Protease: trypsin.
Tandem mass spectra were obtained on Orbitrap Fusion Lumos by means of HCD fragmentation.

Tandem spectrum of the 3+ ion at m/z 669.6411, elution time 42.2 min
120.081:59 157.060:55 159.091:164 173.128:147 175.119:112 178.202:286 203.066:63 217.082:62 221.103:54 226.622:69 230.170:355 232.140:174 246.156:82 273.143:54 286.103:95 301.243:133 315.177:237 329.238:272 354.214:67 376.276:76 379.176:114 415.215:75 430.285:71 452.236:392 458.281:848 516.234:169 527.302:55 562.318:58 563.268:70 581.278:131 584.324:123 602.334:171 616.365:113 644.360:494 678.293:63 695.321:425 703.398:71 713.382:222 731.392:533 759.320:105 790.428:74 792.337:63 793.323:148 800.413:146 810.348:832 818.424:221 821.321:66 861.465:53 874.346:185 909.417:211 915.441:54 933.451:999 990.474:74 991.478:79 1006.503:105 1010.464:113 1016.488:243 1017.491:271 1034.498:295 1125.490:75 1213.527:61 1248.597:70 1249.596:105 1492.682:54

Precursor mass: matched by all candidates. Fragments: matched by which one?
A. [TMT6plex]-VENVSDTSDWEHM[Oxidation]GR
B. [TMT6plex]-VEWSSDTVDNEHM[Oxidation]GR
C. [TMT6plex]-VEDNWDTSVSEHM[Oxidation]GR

B

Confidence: 0.99
Ion assignments: b6 (933.45) | b2 (458.28) | y7-CH4SO (810.35) | b4 (731.39) | b3 (644.36) | y6-CH4SO (695.32) | y4-CH4SO (452.24) | whole tag (230.17) | b7 (1034.50) | b1 (329.24) | b7-H2O M+1 (1017.49) | b7-H2O (1016.49) | y3-CH4SO (315.18) | b4-H2O (713.38) | b5 (818.42) | y8-CH4SO (909.42) | y7 (874.35) | y2 (232.14) | y4 (516.23) | imm(W) (159.09) | b5-H2O (800.41) | a1 (301.24) | y5-CH4SO (581.28) | y3 (379.18) | a3 (616.37) | y9-CH4SO (1010.46) | y1 (175.12) | y6 (759.32) | b9 M+1 (1249.60) | a7 (1006.50) | y10-CH4SO (1125.49) | a5 (790.43) | a2 (430.29) | a4 (703.40) | b9 (1248.60) | int(SD) (203.07) | int(DT) (217.08) | b6-H2O (915.44)